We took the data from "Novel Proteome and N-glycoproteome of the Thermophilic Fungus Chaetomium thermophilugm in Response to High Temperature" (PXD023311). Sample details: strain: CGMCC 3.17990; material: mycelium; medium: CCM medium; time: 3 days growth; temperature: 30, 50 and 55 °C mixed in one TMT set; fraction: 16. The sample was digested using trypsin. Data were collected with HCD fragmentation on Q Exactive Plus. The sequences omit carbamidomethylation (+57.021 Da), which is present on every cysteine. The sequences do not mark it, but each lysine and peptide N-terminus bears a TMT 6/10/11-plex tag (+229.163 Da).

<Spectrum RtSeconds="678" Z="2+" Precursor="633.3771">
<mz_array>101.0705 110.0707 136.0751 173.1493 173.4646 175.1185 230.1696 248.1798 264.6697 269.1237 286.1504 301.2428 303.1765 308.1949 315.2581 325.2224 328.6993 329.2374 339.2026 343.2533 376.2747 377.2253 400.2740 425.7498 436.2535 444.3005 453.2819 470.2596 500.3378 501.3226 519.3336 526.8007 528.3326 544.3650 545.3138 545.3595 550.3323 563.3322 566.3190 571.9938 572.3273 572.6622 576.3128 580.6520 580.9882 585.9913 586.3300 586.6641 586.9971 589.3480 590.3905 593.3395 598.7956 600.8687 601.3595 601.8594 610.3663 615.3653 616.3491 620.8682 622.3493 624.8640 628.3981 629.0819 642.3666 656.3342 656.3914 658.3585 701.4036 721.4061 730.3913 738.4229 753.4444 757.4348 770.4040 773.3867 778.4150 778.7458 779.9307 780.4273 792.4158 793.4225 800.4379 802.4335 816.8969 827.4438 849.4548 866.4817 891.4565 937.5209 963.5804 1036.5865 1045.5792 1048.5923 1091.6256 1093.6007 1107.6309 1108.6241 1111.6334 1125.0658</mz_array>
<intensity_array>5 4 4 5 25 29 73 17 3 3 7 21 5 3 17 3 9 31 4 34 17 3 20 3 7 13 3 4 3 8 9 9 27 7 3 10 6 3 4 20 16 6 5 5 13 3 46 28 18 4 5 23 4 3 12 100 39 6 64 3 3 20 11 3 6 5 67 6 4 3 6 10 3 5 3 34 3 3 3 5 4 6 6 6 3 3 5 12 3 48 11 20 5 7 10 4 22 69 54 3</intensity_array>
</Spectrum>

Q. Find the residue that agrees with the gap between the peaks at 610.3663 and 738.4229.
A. Taking the difference yields 128.0566, in agreement with glutamine (Q), residue mass 128.0586.

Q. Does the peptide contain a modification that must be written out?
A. No, there is none to report.

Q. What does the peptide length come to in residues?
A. Its length is 9 residues.

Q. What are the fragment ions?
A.
175.1185 y1 +R
303.1765 y2 +Q
610.3663 y5 +PPL
738.4229 y6 +Q
866.4817 y7 +Q
937.5209 y8 +A
329.2374 b1 +V
400.2740 b2 +A
528.3326 b3 +Q
656.3914 b4 +Q
753.4444 b5 +P
963.5804 b7 +PL
286.1504 y2-NH3
593.3395 y5-NH3
849.4548 y7-NH3
301.2428 a1
500.3378 a3
628.3981 a4
624.8640 prec-NH3(2+)
308.1949 int. PPL
339.2026 int. PLQ
436.2535 int. QPPL
101.0705 Q immonium
230.1696 whole tag

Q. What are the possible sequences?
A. VAQQPPLQR
Confidence: confident, 99%

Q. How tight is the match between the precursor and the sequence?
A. The computed m/z is 633.3800; the error is therefore -4.6 ppm.

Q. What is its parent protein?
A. General negative regulator of transcription subunit 4 (CTHT_0043390, G0S8U0, Chaetomium thermophilum), residues 476 to 484.

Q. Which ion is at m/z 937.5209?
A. You are looking at y8 at m/z 937.5209, which corresponds to the last 8 residues (AQQPPLQR), charge 1+.

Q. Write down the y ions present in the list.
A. y1, y2, y5, y6, y7 and y8.